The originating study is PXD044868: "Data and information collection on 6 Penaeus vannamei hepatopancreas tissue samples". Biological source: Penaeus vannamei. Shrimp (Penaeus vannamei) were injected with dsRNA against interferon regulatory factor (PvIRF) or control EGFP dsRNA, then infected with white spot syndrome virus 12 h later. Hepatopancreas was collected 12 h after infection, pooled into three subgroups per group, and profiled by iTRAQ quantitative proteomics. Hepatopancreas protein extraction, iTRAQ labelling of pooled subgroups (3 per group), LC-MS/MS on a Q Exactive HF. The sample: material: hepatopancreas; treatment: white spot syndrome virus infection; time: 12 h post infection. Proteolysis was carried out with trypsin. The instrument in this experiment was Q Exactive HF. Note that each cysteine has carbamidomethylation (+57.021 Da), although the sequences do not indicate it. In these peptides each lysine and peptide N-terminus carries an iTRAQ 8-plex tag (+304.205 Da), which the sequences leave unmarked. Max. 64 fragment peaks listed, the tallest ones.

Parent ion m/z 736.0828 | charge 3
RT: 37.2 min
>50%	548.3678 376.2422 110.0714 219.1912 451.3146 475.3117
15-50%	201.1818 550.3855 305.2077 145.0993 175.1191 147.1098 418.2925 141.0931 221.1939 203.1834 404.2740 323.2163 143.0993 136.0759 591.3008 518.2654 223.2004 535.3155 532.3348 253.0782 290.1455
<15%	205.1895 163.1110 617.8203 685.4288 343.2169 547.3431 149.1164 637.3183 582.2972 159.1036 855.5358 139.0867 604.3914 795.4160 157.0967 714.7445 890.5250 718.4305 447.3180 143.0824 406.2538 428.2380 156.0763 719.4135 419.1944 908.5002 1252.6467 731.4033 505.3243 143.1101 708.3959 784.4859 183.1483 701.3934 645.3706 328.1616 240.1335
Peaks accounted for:
* 110.0714 = H immonium
* 343.2169 = y3^2
* 418.2925 = b1
* 419.1944 = int(TM(+15.99)LG)
* 451.3146 = y1
* 547.3431 = b2
* 548.3678 = y2
* 685.4288 = y3
* 714.7445 = prec-CH4SO^3
* 784.4859 = y4
* 795.4160 = b4
* 855.5358 = y5
* 908.5002 = b5
* 1252.6467 = b9
Best hit: IETM(+15.99)LGDTAVAVHPK
Estimated confidence: 0.99
PTMs: oxidation on M4
Monoisotopic mass: 2205.2289 Da
Error: -1.0 ppm
Intensity explained: 28%
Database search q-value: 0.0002
Species: Penaeus vannamei
Observed mass: 2205.227 Da
Order taken from the database: T3-M4, G6-A9